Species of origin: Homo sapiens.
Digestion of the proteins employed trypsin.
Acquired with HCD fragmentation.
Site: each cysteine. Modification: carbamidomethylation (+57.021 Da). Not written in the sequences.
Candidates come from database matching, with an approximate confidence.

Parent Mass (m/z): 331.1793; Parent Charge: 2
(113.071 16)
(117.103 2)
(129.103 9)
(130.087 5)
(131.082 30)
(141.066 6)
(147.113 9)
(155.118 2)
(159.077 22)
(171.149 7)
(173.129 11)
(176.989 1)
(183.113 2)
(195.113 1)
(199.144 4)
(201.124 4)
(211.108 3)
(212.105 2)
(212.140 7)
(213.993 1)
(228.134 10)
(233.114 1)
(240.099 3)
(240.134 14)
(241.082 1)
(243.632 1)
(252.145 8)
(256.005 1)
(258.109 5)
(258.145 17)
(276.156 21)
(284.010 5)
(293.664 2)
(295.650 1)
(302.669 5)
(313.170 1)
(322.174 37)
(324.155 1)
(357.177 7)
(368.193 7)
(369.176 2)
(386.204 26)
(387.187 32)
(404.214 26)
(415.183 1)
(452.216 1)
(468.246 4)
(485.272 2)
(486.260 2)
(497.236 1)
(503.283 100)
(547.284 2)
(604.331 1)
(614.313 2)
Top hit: GTVQEK (0.98)
PTMs: none; Chemical formula: C27H48N8O11; Calculated monoisotopic mass: 660.3443 Da; Precursor mass error: -0.3 ppm; Cleavages seen: 5 of 5; Measured neutral mass: 660.344 Da; Order not fixed by the main ion series: none
Explained peaks:
mz,ion
147.113,y1
276.156,y2
404.214,y3
503.283,y4
252.145,y4(2+)
604.331,y5
302.669,y5(2+)
159.077,b2
258.145,b3
386.204,b4
129.103,y1-H2O
130.087,y1-NH3
387.187,y3-NH3
485.272,y4-H2O
486.260,y4-NH3
243.632,y4-NH3(2+)
293.664,y5-H2O(2+)
141.066,b2-H2O
240.134,b3-H2O
368.193,b4-H2O
369.176,b4-NH3
497.236,b5-H2O
131.082,a2
322.174,precursor-H2O(2+)
173.129,internal TV-CO
183.113,internal TV-H2O
201.124,internal TV
228.134,internal VQ
240.099,internal QE-H2O
258.109,internal QE
357.177,internal VQE